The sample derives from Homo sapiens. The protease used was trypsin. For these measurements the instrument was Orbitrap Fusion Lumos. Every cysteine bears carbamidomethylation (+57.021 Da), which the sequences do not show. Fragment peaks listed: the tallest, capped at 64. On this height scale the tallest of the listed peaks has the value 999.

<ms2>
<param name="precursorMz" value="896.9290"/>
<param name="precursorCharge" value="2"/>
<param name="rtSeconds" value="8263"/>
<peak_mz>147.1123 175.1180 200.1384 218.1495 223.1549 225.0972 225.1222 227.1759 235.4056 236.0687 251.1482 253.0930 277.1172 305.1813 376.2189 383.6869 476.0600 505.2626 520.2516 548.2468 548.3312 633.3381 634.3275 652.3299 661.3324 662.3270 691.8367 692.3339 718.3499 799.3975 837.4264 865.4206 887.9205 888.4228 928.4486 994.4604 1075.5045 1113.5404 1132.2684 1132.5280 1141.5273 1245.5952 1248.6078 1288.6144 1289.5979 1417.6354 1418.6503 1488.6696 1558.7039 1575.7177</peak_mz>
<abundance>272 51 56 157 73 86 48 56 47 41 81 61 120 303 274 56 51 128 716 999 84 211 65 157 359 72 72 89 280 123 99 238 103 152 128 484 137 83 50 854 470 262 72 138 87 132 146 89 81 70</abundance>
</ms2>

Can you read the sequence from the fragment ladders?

Since the precursor at m/z 896.9290 has charge 2+, its neutral mass is 1791.843 Da.

y fragments, read from the C-terminus, starting with one water and one proton (19.018):
y1 147.1123: +128.0945 = K
y2 218.1495: +71.0372 = A
y3 305.1813: +87.0318 = S
y4 376.2189: +71.0376 = A
y5 505.2626: +129.0437 = E
y6 652.3299: +147.0673 = F
y7 799.3975: +147.0676 = F
y8 928.4486: +129.0511 = E
y9 1075.5045: +147.0559 = F
y10 1132.5280: +57.0235 = G
y11 1245.5952: +113.0672 = L/I
Whole peptide (MH+) minus the last y ion: 547.26 = an unread stretch

The b series is read from the N-terminus and starts from a proton (1.007):
b(n) 225.1222: +224.1149 = an unread stretch
b(n) 548.2468: +323.1246 = tentatively H + W, order unknown
b(n) 661.3324: +113.0856 = L/I
b(n) 718.3499: +57.0175 = G
b(n) 865.4206: +147.0707 = F
b(n) 994.4604: +129.0398 = E
b(n) 1141.5273: +147.0669 = F
b(n) 1288.6144: +147.0871 = F
b(n) 1575.7177: +287.1033 = an unread stretch
Between the last b ion and the whole peptide (MH+ - H2O): 199.12 = tentatively A + K, order unknown

From these steps alone: <gap 224.1149><gap 323.1246>LGFEFFEASAK. Leu and Ile weigh the same, so both are written L.

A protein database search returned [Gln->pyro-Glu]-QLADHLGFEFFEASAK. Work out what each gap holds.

224.1149: [Gln->pyro-Glu]-QL, 224.116 by calculation
323.1246: ADH, 323.123 by calculation
Whole peptide: calculated 1791.847 Da, measured 1791.843.

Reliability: 0.99
Annotated peaks: 147.11: y1 | 200.14: y2-H2O | 218.15: y2 | 223.15: int. HL-CO | 225.10: int. DH-CO | 225.12: b2 | 251.15: int. HL | 253.09: int. DH | 277.12: int. FE | 305.18: y3 | 376.22: y4 | 505.26: y5 | 520.25: a5 | 548.25: b5 | 633.34: a6 | 634.33: y6-H2O | 652.33: y6 | 661.33: b6 | 691.84: y12++ | 692.33: y12++ isotope | 718.35: b7 | 799.40: y7 | 837.43: a8 | 865.42: b8 | 887.92: precursor-H2O++ | 888.42: precursor-NH3++ | 928.45: y8 | 994.46: b9 | 1075.50: y9 | 1113.54: a10 | 1132.53: y10 | 1141.53: b10 | 1245.60: y11 | 1288.61: b11 | 1417.64: b12 | 1418.65: b12 isotope | 1488.67: b13 | 1558.70: b14-NH3 | 1575.72: b14